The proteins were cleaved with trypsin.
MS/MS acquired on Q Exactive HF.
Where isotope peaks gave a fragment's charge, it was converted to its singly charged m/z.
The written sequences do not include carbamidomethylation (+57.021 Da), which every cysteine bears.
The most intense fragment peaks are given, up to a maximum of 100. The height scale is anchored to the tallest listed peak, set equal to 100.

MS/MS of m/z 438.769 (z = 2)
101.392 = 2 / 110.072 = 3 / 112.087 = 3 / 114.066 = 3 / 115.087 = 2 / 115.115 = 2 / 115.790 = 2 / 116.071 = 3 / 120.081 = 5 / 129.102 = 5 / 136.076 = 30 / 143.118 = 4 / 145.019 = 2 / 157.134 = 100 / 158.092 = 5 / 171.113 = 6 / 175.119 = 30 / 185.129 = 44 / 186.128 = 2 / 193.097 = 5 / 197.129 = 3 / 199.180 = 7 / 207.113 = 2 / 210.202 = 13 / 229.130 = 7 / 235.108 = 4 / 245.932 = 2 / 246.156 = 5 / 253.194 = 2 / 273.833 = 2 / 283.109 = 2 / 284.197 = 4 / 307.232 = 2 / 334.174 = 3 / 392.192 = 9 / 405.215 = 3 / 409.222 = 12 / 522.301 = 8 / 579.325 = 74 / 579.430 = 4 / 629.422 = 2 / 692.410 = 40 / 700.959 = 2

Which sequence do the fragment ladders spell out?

The precursor ion (m/z 438.769, charge 2+) has a neutral mass of 875.523 Da.

From the C-terminus, the y series, with water plus one proton (19.018) as its origin:
y1 175.119: +156.101 = R
y2 246.156: +71.037 = A
y3 409.222: +163.066 = Y
y4 522.301: +113.079 = L/I
y5 579.325: +57.024 = G
y6 692.410: +113.085 = L/I
Step from the final y ion to the whole peptide (MH+): 184.12 = a gap that fits A + L/I (order open)

The steps fix <gap 184.12>LGLYAR, where a mass stands for residues that they leave open. Read L as L or I.

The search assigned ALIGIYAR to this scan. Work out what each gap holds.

Gap 184.12 -> AL (184.121)
The peptide's calculated mass is 875.523 Da.

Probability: 99%
Interpreted peaks: 157.134 is a2, 579.325 is y5, 185.129 is b2, 692.410 is y6, 136.076 is imm(Y), 175.119 is y1, 409.222 is y3, 392.192 is y3-NH3, 522.301 is y4, 229.130 is y2-NH3, 171.113 is int IG, 158.092 is y1-NH3, 246.156 is y2, 143.118 is int IG-CO, 284.197 is int LIG, 235.108 is int YA, 112.087 is imm(R-NH3), 334.174 is int GIY, 405.215 is int GIYA, 207.113 is int YA-CO